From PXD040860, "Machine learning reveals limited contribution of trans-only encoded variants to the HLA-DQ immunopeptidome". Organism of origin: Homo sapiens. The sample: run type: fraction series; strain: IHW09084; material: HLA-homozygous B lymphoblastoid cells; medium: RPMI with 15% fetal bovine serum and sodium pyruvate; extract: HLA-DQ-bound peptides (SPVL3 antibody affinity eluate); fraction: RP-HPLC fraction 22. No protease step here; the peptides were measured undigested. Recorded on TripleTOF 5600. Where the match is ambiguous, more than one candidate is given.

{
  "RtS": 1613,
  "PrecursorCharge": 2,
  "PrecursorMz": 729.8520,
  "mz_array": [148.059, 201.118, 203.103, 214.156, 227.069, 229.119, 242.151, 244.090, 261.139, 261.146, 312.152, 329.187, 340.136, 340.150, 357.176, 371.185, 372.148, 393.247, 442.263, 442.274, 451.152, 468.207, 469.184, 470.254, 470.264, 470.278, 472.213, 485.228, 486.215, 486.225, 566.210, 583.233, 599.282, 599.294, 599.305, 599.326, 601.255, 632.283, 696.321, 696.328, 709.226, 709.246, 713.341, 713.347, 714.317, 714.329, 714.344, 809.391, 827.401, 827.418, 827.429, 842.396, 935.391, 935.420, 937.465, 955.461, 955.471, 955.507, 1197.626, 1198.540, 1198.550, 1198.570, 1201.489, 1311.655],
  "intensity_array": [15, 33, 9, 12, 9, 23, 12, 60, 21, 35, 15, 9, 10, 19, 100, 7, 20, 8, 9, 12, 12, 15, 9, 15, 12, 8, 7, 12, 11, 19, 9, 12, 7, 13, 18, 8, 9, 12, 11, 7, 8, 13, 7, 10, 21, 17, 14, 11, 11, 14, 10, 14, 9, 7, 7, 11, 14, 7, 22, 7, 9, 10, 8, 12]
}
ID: IDQIEDLQDQLE
Assignment confidence: high, 99%
PTMs: none
Calculated monoisotopic mass: 1457.6886 Da
Source protein: Charged multivesicular body protein 5 (CHMP5, Q9NZZ3)
Observed mass: 1457.689 Da
Explained peaks: {"148.059": "y1", "229.119": "b2", "261.146": "y2", "329.187": "a3", "340.150": "b3-NH3", "357.176": "b3", "442.263": "a4", "470.264": "b4", "486.215": "y4-H2O", "599.305": "b5", "632.283": "y5", "696.321": "b6-H2O", "714.329": "b6", "809.391": "b7-H2O", "827.418": "b7", "842.396": "y7-H2O", "937.465": "b8-H2O", "955.471": "b8", "1198.550": "b10", "1311.655": "b11"}